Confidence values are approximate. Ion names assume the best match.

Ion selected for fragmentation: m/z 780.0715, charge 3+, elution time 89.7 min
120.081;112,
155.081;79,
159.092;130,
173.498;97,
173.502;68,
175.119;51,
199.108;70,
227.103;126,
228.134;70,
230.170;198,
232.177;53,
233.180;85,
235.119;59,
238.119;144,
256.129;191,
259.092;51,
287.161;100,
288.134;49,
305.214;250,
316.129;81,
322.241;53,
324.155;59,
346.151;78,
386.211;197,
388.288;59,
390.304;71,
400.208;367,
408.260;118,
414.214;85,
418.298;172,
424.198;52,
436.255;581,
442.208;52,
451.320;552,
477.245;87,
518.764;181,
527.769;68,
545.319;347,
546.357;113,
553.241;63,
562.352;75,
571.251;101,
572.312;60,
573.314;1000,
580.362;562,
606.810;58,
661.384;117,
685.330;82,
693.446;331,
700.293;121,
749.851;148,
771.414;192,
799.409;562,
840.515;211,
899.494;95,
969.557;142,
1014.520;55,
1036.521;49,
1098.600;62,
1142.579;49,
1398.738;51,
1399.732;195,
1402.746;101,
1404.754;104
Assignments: {"451.320": "y1", "580.362": "y2", "693.446": "y3", "840.515": "y4", "969.557": "y5", "1098.600": "y6", "436.255": "b1", "573.314": "b2", "287.161": "b2++", "799.409": "b4", "400.208": "b4++", "477.245": "b6++", "527.769": "b7++", "685.330": "b9++", "749.851": "b10++", "562.352": "y2-H2O", "1036.521": "b7-H2O", "518.764": "b7-H2O++", "408.260": "a1", "545.319": "a2", "771.414": "a4", "155.081": "int(PG)", "199.108": "int(PE-CO)", "227.103": "int(PE)", "235.119": "int(HP)", "238.119": "int(PGT-H2O)", "256.129": "int(PGT)", "259.092": "int(EE)", "288.134": "int(TW)", "316.129": "int(WE)", "324.155": "int(PEP)", "442.208": "int(PGTW)", "571.251": "int(PGTWE)", "700.293": "int(PGTWEE)", "120.081": "imm F", "159.092": "imm W", "305.214": "intact tag"}
Call: [+304.2071]-MHPEPGTWEEFLEK[+304.2071] (prob. 99%)
Mods: a TMTpro tag on the N-terminus and a TMTpro tag on K14
Formula: C95[13C]14H162N20[15N]4O30S
Theoretical neutral mass: 2337.1960 Da
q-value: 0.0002
Protein: Sulfotransferase 1 family member D1 (Sult1d1, G3V9R3)
Species: Rattus norvegicus
Order not shown by the fragments: P3-E4, P5-G6

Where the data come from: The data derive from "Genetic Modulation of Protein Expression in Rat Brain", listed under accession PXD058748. This one is from Rattus norvegicus. Sample conditions: material: whole brain. The digesting enzyme was trypsin. The fragmentation method was HCD, and the measurements were made on Orbitrap Fusion.